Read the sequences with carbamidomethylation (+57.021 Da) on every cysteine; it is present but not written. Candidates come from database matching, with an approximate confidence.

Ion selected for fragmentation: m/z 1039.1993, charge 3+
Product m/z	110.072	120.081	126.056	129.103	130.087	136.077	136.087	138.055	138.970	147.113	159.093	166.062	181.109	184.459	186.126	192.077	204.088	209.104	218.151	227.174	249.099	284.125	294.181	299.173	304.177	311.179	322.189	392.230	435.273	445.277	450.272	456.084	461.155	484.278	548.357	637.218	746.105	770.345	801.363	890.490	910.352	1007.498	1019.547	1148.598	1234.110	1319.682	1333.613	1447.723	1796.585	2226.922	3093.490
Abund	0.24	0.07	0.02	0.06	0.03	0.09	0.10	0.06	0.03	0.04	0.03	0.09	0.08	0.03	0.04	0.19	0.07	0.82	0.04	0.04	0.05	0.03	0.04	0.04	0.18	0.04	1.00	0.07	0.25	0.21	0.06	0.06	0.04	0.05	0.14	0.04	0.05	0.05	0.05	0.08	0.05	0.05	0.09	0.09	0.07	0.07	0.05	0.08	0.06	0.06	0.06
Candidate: AHLLLTDYNYVVQHEAVEESASTVGGLAK via the M+1 peak
Chance of being right: 90%
Elemental formula: C138H216N36O46
Bond coverage: 10 of 28
Protein match: Transmembrane protein 39A (TMEM39A, Q9NV64)
Taxon: Homo sapiens
Precursor neutral mass: 3114.576 Da (M+1 peak)
Assigned peaks: 322.189 (b3+) | 209.104 (b2+) | 435.273 (b4+) | 110.072 (imm(H)) | 445.277 (y5+) | 304.177 (b3-H2O+) | 548.357 (b5+) | 136.077 (imm(Y)) | 1019.547 (y11+) | 1447.723 (y15+) | 890.490 (y10+) | 181.109 (a2+) | 129.103 (y1-H2O+) | 147.113 (y1+) | 227.174 (internal-LL) | 299.173 (internal-GGLA) | 218.151 (y2+) | 130.087 (y1-NH3+)

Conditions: Sample: Homo sapiens. The proteins were cleaved with trypsin. Fragment ions were generated by HCD.